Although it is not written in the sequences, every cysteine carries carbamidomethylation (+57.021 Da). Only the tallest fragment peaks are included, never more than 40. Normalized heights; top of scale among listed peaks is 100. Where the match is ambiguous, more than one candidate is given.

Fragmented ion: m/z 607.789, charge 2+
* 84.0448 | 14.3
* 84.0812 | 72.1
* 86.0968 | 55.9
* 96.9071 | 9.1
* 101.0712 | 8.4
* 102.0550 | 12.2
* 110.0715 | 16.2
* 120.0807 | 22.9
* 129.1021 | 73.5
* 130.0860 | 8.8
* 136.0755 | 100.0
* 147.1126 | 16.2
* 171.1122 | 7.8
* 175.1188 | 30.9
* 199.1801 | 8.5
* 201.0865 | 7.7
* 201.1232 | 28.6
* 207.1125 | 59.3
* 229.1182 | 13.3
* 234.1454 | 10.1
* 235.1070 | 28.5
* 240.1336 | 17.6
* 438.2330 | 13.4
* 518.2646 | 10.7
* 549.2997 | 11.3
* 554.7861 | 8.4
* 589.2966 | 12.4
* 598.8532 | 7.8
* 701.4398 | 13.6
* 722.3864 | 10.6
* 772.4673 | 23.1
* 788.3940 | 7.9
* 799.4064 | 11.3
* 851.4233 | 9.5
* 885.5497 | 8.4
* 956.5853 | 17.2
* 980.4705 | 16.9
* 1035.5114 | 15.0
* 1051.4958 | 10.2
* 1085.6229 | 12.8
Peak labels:
147.11 → y1
234.15 → y2
438.23 → y4
722.39 → y7
851.42 → y8
980.47 → y9
1051.50 → y10
235.11 → b2
129.10 → y1-H2O
130.09 → y1-NH3
207.11 → a2
171.11 → int GL
201.09 → int AE
84.04 → imm E-H2O
84.08 → imm K-NH3
86.10 → imm L/I
102.06 → imm E
120.08 → imm F
136.08 → imm Y
Call: YAEENGLGFSK
P(correct): 0.99
PTMs: none; Explained intensity: 65%; Bonds covered: 7 of 10; Order taken from the database: N5-L7, G8-F9

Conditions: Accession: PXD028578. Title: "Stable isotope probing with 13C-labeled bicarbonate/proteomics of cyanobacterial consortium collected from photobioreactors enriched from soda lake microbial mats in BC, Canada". Sample details: organism: cyanobacterial consortium (Candidatus Phormidium alkaliphilum with heterotrophic bacteria); material: cell pellet; treatment: 13C-bicarbonate (2% 13C); setting: stirred photobioreactor, 16:8 h light:dark. Proteolysis was carried out with trypsin. The fragmentation method was HCD, and the measurements were made on Q Exactive.